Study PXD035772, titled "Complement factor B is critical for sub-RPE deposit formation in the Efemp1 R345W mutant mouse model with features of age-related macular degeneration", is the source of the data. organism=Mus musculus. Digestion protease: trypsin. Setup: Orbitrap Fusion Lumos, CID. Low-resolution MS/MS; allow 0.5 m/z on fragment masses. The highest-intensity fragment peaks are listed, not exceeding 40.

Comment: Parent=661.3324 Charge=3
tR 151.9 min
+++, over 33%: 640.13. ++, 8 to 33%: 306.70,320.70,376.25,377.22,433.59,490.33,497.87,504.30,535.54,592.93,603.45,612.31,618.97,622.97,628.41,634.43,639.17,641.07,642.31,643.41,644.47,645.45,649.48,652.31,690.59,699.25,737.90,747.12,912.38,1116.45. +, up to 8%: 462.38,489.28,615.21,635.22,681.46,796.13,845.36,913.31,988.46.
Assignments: [(320.70, "b3++"), (377.22, "b4++"), (462.38, "b6++"), (592.93, "b8++"), (612.31, "a3"), (615.21, "y10++"), (640.13, "b3"), (641.07, "b3 isotope"), (681.46, "y5-H2O"), (699.25, "y5"), (912.38, "y7"), (1116.45, "y9")]
Putative peptide: [+229.1629]-LC[+57.0215]HLLGM[+15.9949]NVM[+15.9949]EFTR - confident, 99%
Modifications: a TMT 6/10/11-plex tag on the N-terminus, carbamidomethylation on C2, oxidation on M7 and oxidation on M10; Calculated mass: 1980.9787 Da; Cleavages seen: 7 of 13; Species: Mus musculus; Precursor neutral mass: 1980.975 Da; Residues whose order the peaks leave open: L1-H3, M10-R14